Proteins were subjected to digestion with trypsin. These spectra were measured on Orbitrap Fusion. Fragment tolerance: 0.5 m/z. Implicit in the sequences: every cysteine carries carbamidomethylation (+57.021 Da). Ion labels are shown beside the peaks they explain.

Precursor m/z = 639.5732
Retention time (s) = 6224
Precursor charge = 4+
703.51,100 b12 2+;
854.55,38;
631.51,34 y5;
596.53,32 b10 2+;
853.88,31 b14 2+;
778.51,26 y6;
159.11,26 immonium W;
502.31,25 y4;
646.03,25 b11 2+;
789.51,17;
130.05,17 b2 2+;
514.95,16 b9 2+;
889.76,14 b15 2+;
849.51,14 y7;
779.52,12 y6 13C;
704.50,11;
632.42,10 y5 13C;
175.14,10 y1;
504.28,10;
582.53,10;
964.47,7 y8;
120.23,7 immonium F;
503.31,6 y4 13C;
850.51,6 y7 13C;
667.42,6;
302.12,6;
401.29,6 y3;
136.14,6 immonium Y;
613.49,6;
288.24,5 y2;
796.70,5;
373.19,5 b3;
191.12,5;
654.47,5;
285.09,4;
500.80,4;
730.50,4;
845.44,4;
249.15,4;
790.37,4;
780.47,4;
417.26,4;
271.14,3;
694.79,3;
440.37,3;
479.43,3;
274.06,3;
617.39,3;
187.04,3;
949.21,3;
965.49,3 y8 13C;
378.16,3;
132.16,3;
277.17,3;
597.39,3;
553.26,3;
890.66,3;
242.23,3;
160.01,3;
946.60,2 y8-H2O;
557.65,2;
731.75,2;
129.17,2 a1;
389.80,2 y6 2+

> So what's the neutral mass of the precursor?
Mass (neutral) 2554.264 Da, computed as (m/z − 1.00728) × 4.

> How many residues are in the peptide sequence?
Peptide length = 21 residues.

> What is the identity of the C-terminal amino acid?
Arginine [R].

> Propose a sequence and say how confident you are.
{"RTDRLPMSAYVDWDAFETLLR": "99%"}